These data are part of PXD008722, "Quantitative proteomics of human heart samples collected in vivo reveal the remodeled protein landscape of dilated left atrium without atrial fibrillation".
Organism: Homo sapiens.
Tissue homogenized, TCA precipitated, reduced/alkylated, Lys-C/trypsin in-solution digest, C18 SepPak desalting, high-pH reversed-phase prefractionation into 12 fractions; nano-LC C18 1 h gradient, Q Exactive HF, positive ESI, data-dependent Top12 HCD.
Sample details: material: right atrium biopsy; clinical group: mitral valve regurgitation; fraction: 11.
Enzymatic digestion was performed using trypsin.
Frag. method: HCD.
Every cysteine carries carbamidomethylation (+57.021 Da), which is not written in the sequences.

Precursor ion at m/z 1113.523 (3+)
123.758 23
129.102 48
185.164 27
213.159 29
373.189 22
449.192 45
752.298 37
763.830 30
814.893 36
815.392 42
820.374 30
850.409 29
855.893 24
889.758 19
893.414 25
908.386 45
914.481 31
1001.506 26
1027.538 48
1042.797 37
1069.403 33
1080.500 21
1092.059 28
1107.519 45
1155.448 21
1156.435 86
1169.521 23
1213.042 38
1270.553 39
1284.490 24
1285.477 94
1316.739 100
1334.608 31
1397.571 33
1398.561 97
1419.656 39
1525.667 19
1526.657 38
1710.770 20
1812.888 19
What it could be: none found
Precursor neutral mass: 3337.547 Da